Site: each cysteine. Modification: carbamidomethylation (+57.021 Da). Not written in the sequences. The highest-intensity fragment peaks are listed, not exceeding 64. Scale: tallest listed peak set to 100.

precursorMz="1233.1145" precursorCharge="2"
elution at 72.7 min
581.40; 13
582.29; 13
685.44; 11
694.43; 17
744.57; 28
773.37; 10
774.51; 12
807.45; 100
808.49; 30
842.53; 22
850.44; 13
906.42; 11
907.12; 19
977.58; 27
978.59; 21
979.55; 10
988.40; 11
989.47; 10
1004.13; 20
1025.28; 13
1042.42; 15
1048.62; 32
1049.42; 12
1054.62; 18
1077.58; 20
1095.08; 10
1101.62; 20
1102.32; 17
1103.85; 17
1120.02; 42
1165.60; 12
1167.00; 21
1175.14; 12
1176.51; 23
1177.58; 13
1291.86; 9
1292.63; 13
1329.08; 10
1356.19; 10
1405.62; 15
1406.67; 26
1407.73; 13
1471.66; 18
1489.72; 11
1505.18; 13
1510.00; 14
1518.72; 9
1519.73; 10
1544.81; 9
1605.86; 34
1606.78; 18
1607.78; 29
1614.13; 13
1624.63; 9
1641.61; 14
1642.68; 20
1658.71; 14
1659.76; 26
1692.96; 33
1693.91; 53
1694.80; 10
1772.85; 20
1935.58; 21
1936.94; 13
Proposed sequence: DGSVTAGNASSLNDGAAAVLLM[Oxidation]SAEK
Confidence: 0.50
Other possibilities: DGSVTAGNASSINDGAAAVLLM[Oxidation]SAEK (prob. 0.50)
Fragment assignments for the leading candidate:
581.40; 13 "y5"
582.29; 13 "unassigned"
685.44; 11 "unassigned"
694.43; 17 "y6"
744.57; 28 "unassigned"
773.37; 10 "b9"
774.51; 12 "unassigned"
807.45; 100 "y7"
808.49; 30 "y7 isotope"
842.53; 22 "unassigned"
850.44; 13 "unassigned"
906.42; 11 "y8"
907.12; 19 "unassigned"
977.58; 27 "y9"
978.59; 21 "y9 isotope"
979.55; 10 "unassigned"
988.40; 11 "unassigned"
989.47; 10 "unassigned"
1004.13; 20 "unassigned"
1025.28; 13 "unassigned"
1042.42; 15 "unassigned"
1048.62; 32 "y10"
1049.42; 12 "y10 isotope"
1054.62; 18 "unassigned"
1077.58; 20 "unassigned"
1095.08; 10 "unassigned"
1101.62; 20 "y11-H2O"
1102.32; 17 "unassigned"
1103.85; 17 "y23++"
1120.02; 42 "unassigned"
1165.60; 12 "unassigned"
1167.00; 21 "unassigned"
1175.14; 12 "unassigned"
1176.51; 23 "unassigned"
1177.58; 13 "unassigned"
1291.86; 9 "unassigned"
1292.63; 13 "unassigned"
1329.08; 10 "unassigned"
1356.19; 10 "unassigned"
1405.62; 15 "y14"
1406.67; 26 "unassigned"
1407.73; 13 "unassigned"
1471.66; 18 "b17-NH3"
1489.72; 11 "unassigned"
1505.18; 13 "unassigned"
1510.00; 14 "unassigned"
1518.72; 9 "y15"
1519.73; 10 "y15 isotope"
1544.81; 9 "unassigned"
1605.86; 34 "y16"
1606.78; 18 "y16 isotope"
1607.78; 29 "unassigned"
1614.13; 13 "unassigned"
1624.63; 9 "unassigned"
1641.61; 14 "unassigned"
1642.68; 20 "unassigned"
1658.71; 14 "b19"
1659.76; 26 "unassigned"
1692.96; 33 "y17"
1693.91; 53 "unassigned"
1694.80; 10 "unassigned"
1772.85; 20 "unassigned"
1935.58; 21 "unassigned"
1936.94; 13 "unassigned"

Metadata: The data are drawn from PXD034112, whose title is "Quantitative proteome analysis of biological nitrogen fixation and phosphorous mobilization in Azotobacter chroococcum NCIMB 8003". Sample details: organism: Azotobacter chroococcum; strain: NCIMB 8003; material: cells. Enzymatic digestion was performed using trypsin. Instrument and fragmentation method: Orbitrap Fusion, CID. Fragment m/z values are accurate only to about 0.5.